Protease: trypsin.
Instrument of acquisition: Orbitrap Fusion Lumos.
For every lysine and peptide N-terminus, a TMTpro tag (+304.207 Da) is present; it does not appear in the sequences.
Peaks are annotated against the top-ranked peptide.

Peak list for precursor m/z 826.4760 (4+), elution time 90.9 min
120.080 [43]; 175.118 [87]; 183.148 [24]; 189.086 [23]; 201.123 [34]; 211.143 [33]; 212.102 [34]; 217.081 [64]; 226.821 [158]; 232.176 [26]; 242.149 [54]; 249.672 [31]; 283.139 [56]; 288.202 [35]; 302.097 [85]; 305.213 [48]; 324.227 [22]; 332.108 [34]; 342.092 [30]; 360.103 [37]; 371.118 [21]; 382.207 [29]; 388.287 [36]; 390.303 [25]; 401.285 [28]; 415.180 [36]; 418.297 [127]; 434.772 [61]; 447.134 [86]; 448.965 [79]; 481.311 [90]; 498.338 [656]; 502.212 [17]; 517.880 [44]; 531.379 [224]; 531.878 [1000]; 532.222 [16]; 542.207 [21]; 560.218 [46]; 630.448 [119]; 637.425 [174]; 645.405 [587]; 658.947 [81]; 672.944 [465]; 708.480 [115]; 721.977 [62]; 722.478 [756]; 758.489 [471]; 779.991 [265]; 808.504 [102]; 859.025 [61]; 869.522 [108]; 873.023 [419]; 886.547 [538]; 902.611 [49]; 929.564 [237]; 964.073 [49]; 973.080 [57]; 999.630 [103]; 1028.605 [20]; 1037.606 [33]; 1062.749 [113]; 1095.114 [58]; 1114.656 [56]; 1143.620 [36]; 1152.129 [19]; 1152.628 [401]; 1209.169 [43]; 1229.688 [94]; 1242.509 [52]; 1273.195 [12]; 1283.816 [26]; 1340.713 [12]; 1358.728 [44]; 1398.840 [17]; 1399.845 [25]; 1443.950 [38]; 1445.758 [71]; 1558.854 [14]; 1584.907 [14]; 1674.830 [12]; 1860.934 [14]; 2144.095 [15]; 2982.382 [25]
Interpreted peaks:
| m/z | ion |
|---|---|
| 120.080 | immonium F |
| 175.118 | y1 |
| 183.148 | internal-PL-CO |
| 189.086 | internal-SE-CO |
| 201.123 | internal-LS |
| 211.143 | internal-PL |
| 212.102 | internal-PN |
| 217.081 | internal-SE |
| 242.149 | internal-IQ |
| 249.672 | y4^2+ |
| 283.139 | internal-PNA |
| 288.202 | y2 |
| 302.097 | internal-N[+0.9840]GE |
| 305.213 | intact tag |
| 324.227 | internal-PLL |
| 332.108 | internal-SED |
| 342.092 | internal-EDD-H2O |
| 360.103 | internal-EDD |
| 382.207 | internal-PNAV |
| 390.303 | a1 |
| 401.285 | y3 |
| 415.180 | internal-N[+0.9840]GEL |
| 418.297 | b1 |
| 447.134 | internal-SEDD |
| 481.311 | y4-NH3 |
| 498.338 | y4 |
| 531.379 | b2 |
| 531.878 | b4^2+ |
| 630.448 | b3 |
| 637.425 | b6^2+ |
| 645.405 | y5 |
| 672.944 | b7^2+ |
| 722.478 | b8^2+ |
| 758.489 | y6 |
| 779.991 | b9^2+ |
| 808.504 | b10^2+ |
| 869.522 | y7-NH3 |
| 873.023 | b11^2+ |
| 886.547 | y7 |
| 929.564 | b12^2+ |
| 964.073 | b13-H2O^2+ |
| 973.080 | b13^2+ |
| 999.630 | y8 |
| 1028.605 | b14-H2O^2+ |
| 1037.606 | b14^2+ |
| 1062.749 | b4 |
| 1095.114 | b15^2+ |
| 1114.656 | y9 |
| 1143.620 | b16-H2O^2+ |
| 1152.628 | b16^2+ |
| 1209.169 | b17^2+ |
| 1229.688 | y10 |
| 1273.195 | b18^2+ |
| 1340.713 | y11-H2O |
| 1358.728 | y11 |
| 1443.950 | b8 |
| 1445.758 | y12 |
| 1558.854 | y13 |
| 2144.095 | y19 |
Rank 1: LIVKPNAVN[+0.9840]GELSEDDIQLFPLLR
Confidence: 0.99
Chemical formula: C138[13C]14H250N32[15N]4O44
Error: -1.0 ppm
Residues the ladder does not order: none